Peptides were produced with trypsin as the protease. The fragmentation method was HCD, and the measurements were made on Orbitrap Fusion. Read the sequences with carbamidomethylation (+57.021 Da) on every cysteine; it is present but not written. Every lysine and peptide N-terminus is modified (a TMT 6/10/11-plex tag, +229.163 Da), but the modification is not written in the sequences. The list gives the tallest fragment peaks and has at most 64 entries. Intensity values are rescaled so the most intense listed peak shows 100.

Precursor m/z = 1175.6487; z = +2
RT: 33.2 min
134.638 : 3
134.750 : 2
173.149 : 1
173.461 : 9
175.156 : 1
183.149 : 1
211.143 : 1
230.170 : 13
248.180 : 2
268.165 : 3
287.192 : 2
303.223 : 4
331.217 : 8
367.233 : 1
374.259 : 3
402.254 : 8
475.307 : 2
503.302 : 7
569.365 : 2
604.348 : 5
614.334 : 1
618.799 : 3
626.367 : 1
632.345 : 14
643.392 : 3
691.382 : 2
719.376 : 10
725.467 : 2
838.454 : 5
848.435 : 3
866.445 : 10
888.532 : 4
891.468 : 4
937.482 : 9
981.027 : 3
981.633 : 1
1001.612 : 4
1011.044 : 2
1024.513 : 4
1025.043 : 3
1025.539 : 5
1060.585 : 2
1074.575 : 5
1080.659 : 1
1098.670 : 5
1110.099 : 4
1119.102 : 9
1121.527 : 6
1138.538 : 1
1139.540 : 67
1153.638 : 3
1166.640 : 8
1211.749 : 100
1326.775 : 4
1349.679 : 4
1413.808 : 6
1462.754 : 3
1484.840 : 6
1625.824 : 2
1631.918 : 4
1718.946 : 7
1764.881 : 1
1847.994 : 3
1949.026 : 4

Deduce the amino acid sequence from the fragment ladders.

Given a precursor m/z of 1175.6487 and a charge of 2+, the neutral mass equals 2349.283 Da.

Start at 19.018 (water plus a proton) and follow the y series from the C-terminus:
y ion 569.365: +550.347 = a gap that this step does not resolve
y ion 725.467: +156.102 = R
y ion 888.532: +163.065 = Y
y ion 1001.612: +113.080 = L/I
y ion 1211.749: +210.137 = a gap, perhaps L/I + P
y ion 1326.775: +115.026 = D
y ion 1413.808: +87.033 = S
y ion 1484.840: +71.032 = A
y ion 1631.918: +147.078 = F
y ion 1718.946: +87.028 = S
y ion 1847.994: +129.048 = E
y ion 1949.026: +101.032 = T
End of the y ladder to MH+: 401.26 = a gap, perhaps A + T, after taking off the terminal +229.16

The b ions, taken from the N-terminus, build up from a proton (1.007):
b1 331.217: +330.210 = T with the terminal +229.16
b2 402.254: +71.037 = A
b3 503.302: +101.048 = T
b4 632.345: +129.043 = E
b5 719.376: +87.031 = S
b6 866.445: +147.069 = F
b7 937.482: +71.037 = A
b8 1024.513: +87.031 = S
b9 1139.540: +115.027 = D
b11 1349.679: +210.139 = a gap, perhaps L/I + P
b12 1462.754: +113.075 = L/I
b13 1625.824: +163.070 = Y

Combined: TATESFASD(210.139 Da)LYR(550.347 Da). These steps give only the mass of each gap. Any L could be I.

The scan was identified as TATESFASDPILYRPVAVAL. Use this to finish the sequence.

210.139 = PI (calculated 210.137)
550.347 = PVAVAL (calculated 550.348)
Its calculated mass is 2349.278 Da, and the precursor gives 2349.283.

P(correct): 0.99
Ion assignments: y11 (1211.749) | b9 (1139.540) | b4 (632.345) | intact tag (230.170) | b5 (719.376) | b6 (866.445) | b7 (937.482) | b1 (331.217) | b2 (402.254) | precursor-H2O²⁺ (1166.640) | y16 (1718.946) | b3 (503.302) | y14 (1484.840) | y13 (1413.808) | b9-H2O (1121.527) | b18²⁺ (1074.575) | a6 (838.454) | b17²⁺+i (1025.539) | a4 (604.348) | b11 (1349.679) | b14²⁺ (891.468) | b19²⁺ (1110.099) | y15 (1631.918) | y12 (1326.775) | b8 (1024.513) | y9 (1001.612) | a1 (303.223) | y8 (888.532) | y18 (1949.026) | int. PILYR (643.392) | b17²⁺ (1025.043) | int. PVA (268.165) | b6-H2O (848.435) | a2 (374.259) | b12 (1462.754) | y17 (1847.994) | y6 (569.365) | a5 (691.382) | b13 (1625.824) | a3 (475.307) | y7 (725.467) | int. PVAV (367.233) | int. PI (211.143) | int. PI-CO (183.149) | b4-H2O (614.334)